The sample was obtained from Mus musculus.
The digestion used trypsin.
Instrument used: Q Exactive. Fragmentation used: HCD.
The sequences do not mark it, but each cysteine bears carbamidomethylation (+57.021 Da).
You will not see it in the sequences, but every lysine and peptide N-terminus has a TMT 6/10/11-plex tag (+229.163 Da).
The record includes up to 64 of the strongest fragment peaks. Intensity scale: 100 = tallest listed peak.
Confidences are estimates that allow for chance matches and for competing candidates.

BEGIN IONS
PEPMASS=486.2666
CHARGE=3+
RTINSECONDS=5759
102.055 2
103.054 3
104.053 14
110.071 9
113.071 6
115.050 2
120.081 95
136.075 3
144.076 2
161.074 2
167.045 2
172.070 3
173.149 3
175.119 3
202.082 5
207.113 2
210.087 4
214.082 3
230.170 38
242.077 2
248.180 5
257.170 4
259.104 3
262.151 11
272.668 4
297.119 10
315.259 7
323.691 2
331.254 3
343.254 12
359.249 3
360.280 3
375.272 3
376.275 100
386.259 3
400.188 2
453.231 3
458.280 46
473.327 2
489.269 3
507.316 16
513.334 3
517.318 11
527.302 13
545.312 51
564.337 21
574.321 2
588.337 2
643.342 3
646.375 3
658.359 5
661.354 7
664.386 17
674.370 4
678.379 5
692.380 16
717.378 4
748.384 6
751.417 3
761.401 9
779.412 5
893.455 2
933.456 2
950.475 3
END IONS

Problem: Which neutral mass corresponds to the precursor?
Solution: It is 1455.778 Da, since (m/z − 1.00728) × 3 gives that value.

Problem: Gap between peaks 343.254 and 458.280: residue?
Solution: A residue mass of 115.027, that of aspartate (D), matches the observed gap of 115.026.

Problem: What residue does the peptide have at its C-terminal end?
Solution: Lysine (K)

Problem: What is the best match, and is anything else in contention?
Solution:
1. LDSFSNGMK [99%]

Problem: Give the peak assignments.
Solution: 104.05 = M immonium, 120.08 = F immonium, 144.08 = internal NG-CO, 172.07 = internal NG, 202.08 = internal SN, 230.17 = tag ion, 259.10 = internal SNG, 315.26 = a1+, 343.25 = b1+, 359.25 = y1-NH3+, 376.28 = y1+, 458.28 = b2+, 507.32 = y2+, 517.32 = a3+, 527.30 = b3-H2O+, 545.31 = b3+, 564.34 = y3+, 661.35 = y4-NH3+, 664.39 = a4+, 674.37 = b4-H2O+, 678.38 = y4+, 692.38 = b4+, 748.38 = y5-NH3+, 751.42 = a5+, 761.40 = b5-H2O+, 779.41 = b5+, 893.46 = b6+, 933.46 = b7-NH3+, 950.48 = b7+

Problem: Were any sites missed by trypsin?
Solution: None present.

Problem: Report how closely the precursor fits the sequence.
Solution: Error -1.2 ppm vs. calculated m/z 486.2672.

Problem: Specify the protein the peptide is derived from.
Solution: Hemoglobin subunit beta (HBB, P02070, Bos taurus), residues 67 to 75.

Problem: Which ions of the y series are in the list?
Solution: y1, y2, y3 and y4.